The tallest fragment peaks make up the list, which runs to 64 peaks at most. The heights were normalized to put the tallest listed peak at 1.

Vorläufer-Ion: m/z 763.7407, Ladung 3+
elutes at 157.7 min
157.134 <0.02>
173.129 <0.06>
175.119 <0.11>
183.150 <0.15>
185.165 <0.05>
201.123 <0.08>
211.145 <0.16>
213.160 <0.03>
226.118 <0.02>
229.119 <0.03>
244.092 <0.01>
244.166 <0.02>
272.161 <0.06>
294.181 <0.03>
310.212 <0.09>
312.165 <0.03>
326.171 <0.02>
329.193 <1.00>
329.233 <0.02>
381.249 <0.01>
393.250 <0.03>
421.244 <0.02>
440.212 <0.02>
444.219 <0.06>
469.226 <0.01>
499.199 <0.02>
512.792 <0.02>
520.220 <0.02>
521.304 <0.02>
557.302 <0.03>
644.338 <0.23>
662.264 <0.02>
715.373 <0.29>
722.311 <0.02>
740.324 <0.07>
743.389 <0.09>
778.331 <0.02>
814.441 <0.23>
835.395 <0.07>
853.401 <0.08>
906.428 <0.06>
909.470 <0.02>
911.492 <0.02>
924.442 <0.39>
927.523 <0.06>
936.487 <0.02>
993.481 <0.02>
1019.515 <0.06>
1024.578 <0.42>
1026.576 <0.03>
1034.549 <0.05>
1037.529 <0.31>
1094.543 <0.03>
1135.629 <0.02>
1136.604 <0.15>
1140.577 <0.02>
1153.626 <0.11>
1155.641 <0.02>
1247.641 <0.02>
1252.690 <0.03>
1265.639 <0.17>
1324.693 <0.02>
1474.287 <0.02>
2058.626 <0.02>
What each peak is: 175.119: y(1), 183.150: internal PL-CO, 185.165: internal LV-CO, 201.123: a(2), 211.145: internal PL, 213.160: internal LV, 229.119: b(2), 272.161: internal GTL, 310.212: internal PLV, 312.165: y(3)-NH3, 326.171: internal VEP, 329.193: y(3), 381.249: internal PLVA, 444.219: y(4), 512.792: y(10)^2, 557.302: y(5), 644.338: y(6), 715.373: y(7), 722.311: b(7)-H2O, 740.324: b(7), 814.441: y(8), 835.395: b(8)-H2O, 853.401: b(8), 906.428: b(9)-H2O, 924.442: b(9), 927.523: y(9), 1019.515: b(10)-H2O, 1024.578: y(10), 1037.529: b(10), 1136.604: b(11), 1153.626: y(11), 1247.641: b(12)-H2O, 1252.690: y(12), 1265.639: b(12)
Potential peptides:
  EVEHSGTLALVEPLVASLDPGR | confident
Modifications: none
Chemical formula: C100H165N27O34
Monoisotopic mass: 2288.2012 Da
Precursor error: -0.4 ppm
Intensity explained: 87%
Bonds covered: 15 of 21
Protein: NAD(+) hydrolase SARM1 (Sarm1, Q6PDS3)
Protein positions: 286-307
Species: Mus musculus
Observed mass: 2288.200 Da
Residues whose order the peaks leave open: E1-V2, E3-T7, P20-G21

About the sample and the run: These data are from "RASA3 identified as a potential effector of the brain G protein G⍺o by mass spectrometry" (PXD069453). The specimen is from Mus musculus. Enzyme: trypsin. Acquisition details: instrument Q Exactive Plus, fragmentation HCD.